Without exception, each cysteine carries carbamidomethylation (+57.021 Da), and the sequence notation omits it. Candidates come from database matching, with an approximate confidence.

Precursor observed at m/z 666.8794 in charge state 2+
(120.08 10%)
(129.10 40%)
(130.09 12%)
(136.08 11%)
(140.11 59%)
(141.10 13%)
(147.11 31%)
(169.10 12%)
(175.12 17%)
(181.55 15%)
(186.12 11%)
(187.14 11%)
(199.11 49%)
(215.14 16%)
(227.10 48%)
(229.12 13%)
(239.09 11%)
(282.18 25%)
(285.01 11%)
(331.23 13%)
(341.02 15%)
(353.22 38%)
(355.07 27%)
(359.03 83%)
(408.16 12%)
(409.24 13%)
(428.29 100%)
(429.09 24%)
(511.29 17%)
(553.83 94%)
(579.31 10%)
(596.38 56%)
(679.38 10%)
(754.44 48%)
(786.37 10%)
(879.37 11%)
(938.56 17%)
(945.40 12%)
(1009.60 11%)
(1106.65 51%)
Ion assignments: 147.11: y(1) +K, 331.23: y(2) +K(prop), 428.29: y(3) +P, 596.38: y(5) +PA, 754.44: y(7) +SA, 938.56: y(8) +K(prop), 1009.60: y(9) +A, 1106.65: y(10) +P, 553.83: y(10)^2, 227.10: b(2) +PE, 579.31: b(5) +PAK(prop), 129.10: y(1)-H2O, 130.09: y(1)-NH3, 199.11: a(2), 141.10: PA-CO internal, 169.10: PA internal, 282.18: PK(prop) internal, 353.22: PAK(prop) internal, 511.29: PAK(prop)SA internal
Ranked matches: {"PEPAK(prop)SAPAPK(prop)K": "high, 90%"}
Mods: propionylation on K5 and propionylation on K11; Theoretical neutral mass: 1331.7449 Da; Mass error: -0.5 ppm; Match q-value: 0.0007; Observed mass: 1331.744 Da; Residues whose order the peaks leave open: P1-E2, S6-A7, P8-A9

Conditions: Species listed for the study: Escherichia coli and Homo sapiens. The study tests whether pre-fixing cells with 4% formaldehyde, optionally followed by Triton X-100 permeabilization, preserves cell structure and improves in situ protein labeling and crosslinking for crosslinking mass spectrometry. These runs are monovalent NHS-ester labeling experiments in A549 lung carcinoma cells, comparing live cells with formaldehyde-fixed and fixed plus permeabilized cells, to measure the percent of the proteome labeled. Sample details: strain: A549; material: cells; treatment: no fixation; dose: 1 mM labeling reagent; time: 30 min labeling; medium: Ham's F-12K with 10% FBS. Digestion of the proteins employed trypsin. How were the spectra acquired? On Orbitrap Eclipse, using HCD.